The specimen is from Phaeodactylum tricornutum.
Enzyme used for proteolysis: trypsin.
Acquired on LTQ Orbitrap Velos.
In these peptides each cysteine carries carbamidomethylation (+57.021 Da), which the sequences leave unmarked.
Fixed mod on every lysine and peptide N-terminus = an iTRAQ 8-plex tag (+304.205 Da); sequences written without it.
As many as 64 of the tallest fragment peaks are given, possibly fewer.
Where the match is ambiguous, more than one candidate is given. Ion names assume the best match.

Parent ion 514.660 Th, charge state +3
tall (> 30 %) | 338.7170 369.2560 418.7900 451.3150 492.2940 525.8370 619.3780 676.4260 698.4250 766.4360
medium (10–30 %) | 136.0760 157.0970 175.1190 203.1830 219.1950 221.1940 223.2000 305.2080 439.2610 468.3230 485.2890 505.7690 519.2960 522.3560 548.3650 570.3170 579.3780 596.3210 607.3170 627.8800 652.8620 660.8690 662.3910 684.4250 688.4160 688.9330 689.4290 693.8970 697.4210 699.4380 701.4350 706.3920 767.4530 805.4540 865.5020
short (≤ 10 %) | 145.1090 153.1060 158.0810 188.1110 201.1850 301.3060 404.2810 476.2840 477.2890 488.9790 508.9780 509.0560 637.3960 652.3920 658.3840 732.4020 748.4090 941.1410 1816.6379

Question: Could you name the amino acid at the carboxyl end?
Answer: Arginine, i.e. R.

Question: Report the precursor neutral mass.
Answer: 1540.958 Da [(m/z − 1.00728) × 3].

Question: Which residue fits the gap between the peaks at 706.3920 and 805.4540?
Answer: The difference is 99.0620, which corresponds to valine (V), residue mass 99.0684.

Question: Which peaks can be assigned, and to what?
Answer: 175.1190 (y1 +R), 492.2940 (y4 +GFI), 607.3170 (y5 +D), 706.3920 (y6 +V), 805.4540 (y7 +V), 369.2560 (b1^2+ +K), 418.7900 (b2^2+ +V), 468.3230 (b3^2+ +V), 525.8370 (b4^2+ +D), 627.8800 (b6^2+ +GF), 684.4250 (b7^2+ +I), 619.3780 (b6-NH3^2+), 508.9780 (precursor-NH3^3+)

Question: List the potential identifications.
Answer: {"KVVDGFIR": "confident"}

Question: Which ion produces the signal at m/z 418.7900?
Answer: At m/z 418.7900 the ion is b2^2+, which denotes the first 2 residues (KV), charge 2+.

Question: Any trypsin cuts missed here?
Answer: 1, C-terminal to K1.

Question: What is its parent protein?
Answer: Acylphosphatase-like domain-containing protein (PTTT1_LOCUS52477, A0A8J9SG59), residues 29 to 36.